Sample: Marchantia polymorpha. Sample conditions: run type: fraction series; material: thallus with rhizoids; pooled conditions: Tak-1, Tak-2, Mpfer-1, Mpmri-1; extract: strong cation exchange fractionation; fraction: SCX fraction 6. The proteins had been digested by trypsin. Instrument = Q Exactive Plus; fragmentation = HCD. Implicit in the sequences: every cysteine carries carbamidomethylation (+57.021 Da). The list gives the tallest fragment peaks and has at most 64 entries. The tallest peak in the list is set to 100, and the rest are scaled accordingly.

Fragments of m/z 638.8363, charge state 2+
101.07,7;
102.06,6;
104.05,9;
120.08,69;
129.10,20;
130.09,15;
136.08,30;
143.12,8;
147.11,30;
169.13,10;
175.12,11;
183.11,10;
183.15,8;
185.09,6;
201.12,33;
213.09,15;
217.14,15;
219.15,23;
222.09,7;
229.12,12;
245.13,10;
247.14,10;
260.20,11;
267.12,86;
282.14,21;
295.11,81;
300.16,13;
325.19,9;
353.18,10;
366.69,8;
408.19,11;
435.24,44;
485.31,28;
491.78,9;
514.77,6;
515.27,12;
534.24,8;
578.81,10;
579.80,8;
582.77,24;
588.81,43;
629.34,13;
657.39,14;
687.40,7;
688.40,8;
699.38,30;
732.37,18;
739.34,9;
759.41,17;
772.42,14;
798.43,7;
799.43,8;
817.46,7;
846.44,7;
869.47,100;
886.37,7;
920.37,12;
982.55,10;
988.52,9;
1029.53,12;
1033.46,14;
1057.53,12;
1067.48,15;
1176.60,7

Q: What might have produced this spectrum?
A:
1) MYLPDATPAGLK: 99%

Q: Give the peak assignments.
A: immonium M 104.05, y1-H2O 129.10, y1-NH3 130.09, immonium Y 136.08, y1 147.11, int. PD-CO 185.09, int. PD 213.09, y2 260.20, a2 267.12, b2 295.11, y9++ 435.24, y5 485.31, y10++ 491.78, y7 657.39, y8 772.42, y9 869.47, y10 982.55

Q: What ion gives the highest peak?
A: m/z 869.47 is due to y9, that is, the last 9 residues (PDATPAGLK), charge 1+.

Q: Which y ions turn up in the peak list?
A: y1, y2, y5, y7, y8, y9 and y10.

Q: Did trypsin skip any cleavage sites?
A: None.